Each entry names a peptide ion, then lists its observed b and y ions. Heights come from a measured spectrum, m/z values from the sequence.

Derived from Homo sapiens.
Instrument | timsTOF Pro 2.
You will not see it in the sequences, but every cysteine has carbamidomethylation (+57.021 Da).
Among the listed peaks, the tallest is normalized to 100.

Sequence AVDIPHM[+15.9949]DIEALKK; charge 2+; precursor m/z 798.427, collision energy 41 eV
286.140 100 b3
388.292 27 y3
399.224 87 b4
496.277 72 b5
588.372 63 y5
701.456 64 y6
780.371 20 b7
816.483 15 y7
895.398 46 b8
963.518 24 y8
1008.482 16 b9
1100.577 38 y9
1197.630 57 y10
1208.562 51 b11
1310.714 43 y11
1321.646 7 b12

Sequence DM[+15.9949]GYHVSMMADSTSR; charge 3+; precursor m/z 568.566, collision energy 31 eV
450.231 41 y4
565.258 34 y5
611.271 39 y11++
620.213 47 b5
636.295 100 y6
719.282 36 b6
721.314 51 y13++
767.335 58 y7
806.314 57 b7
898.376 32 y8
937.354 36 b8
985.408 35 y9
1068.395 43 b9

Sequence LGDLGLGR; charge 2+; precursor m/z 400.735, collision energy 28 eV
232.140 14 y2
286.140 29 b3
402.246 89 y4
515.330 30 y5
569.329 16 b6
630.357 42 y6
687.378 100 y7

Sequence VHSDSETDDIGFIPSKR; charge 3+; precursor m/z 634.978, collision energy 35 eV
220.100 66 b4++
378.662 42 b7++
390.246 59 y3
402.740 97 y7++
439.194 31 b4
487.299 100 y4
493.689 50 b9++
526.226 19 b5
600.383 41 y5
652.276 66 b12++
655.268 41 b6
732.870 43 y13++
747.451 36 y6
756.316 47 b7
757.344 41 b14++
804.473 96 y7
833.900 73 y15++
871.343 6 b8
986.370 69 b9
1099.454 32 b10
1147.611 15 y10
1156.475 24 b11
1248.658 14 y11
1303.544 8 b12
1377.701 13 y12
1416.628 41 b13

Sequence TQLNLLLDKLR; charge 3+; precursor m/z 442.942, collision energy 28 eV
230.114 93 b2
288.203 33 y2
322.708 98 y5++
343.198 80 b3
416.298 85 y3
435.792 100 y7++
457.241 77 b4
492.814 68 y8++
531.325 94 y4
549.356 82 y9++
570.325 69 b5
644.409 83 y5
757.493 12 y6
870.577 30 y7
984.620 50 y8

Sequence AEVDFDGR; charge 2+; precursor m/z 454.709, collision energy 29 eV
232.140 59 y2
347.167 44 y3
494.236 86 y4
609.263 100 y5
708.331 88 y6
837.374 53 y7

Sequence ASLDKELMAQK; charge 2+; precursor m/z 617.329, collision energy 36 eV
346.208 100 y3
387.187 89 b4
515.282 79 b5
590.333 72 y5
644.325 56 b6
719.376 67 y6
757.409 72 b7
847.471 48 y7
888.450 17 b8
959.487 71 b9
962.498 73 y8
1075.582 68 y9
1087.545 68 b10
1162.614 62 y10

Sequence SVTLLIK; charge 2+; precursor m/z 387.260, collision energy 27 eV
260.197 33 y2
373.281 39 y3
401.239 38 b4
486.365 34 y4
514.324 22 b5
587.413 100 y5
686.481 28 y6

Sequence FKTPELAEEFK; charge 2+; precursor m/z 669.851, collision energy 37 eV
276.171 80 b2
294.181 69 y2
377.218 65 b3
423.224 92 y3
474.271 53 b4
552.266 27 y4
716.398 29 b6
736.388 48 y6
787.435 44 b7
865.430 43 y7
916.477 46 b8
962.483 100 y8
1045.520 90 b9
1063.531 75 y9
1191.626 44 y10
1192.589 44 b10

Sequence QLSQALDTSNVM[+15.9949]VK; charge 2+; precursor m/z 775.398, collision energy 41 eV
242.150 100 b2
329.182 72 b3
393.217 52 y3
457.241 29 b4
492.285 89 y4
528.278 50 b5
606.328 71 y5
641.362 19 b6
693.360 87 y6
794.408 35 y7
909.435 31 y8
944.468 39 b9
1022.519 77 y9
1093.556 70 y10
1304.615 49 b12
1308.646 56 y12
1403.683 30 b13

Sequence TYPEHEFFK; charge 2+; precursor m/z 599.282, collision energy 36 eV
294.181 50 y2
441.250 47 y3
570.292 56 y4
707.351 100 y5
757.315 50 b6
836.394 7 y6
933.446 74 y7

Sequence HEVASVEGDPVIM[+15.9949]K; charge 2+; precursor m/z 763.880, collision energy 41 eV
267.109 39 b2
294.148 61 y2
366.177 100 b3
407.232 59 y3
437.214 42 b4
506.301 52 y4
524.246 31 b5
603.353 69 y5
623.315 62 b6
718.380 34 y6
752.357 89 b7
775.402 45 y7
809.379 54 b8
904.444 36 y8
924.406 60 b9
1003.513 29 y9
1090.545 43 y10
1120.527 43 b11
1161.582 16 y11
1260.650 40 y12
1389.693 37 y13

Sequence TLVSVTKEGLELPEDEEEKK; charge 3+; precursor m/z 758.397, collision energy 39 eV
314.207 90 b3
401.239 58 b4
502.233 68 y8++
558.775 83 y9++
579.324 88 b11++
601.356 77 b6
662.336 51 y5
836.917 68 y14++
858.493 88 b8
906.405 46 y7
915.515 53 b9
936.975 64 y16++
980.492 86 y17++
1003.458 57 y8
1028.599 11 b10
1030.026 74 y18++
1086.568 100 y19++
1157.641 75 b11
1245.584 39 y10

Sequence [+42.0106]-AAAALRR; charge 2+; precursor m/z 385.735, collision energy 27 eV
256.129 63 b3
327.166 77 b4
440.250 67 b5
444.304 86 y3
515.341 100 y4
586.378 80 y5
596.352 85 b6
657.415 90 y6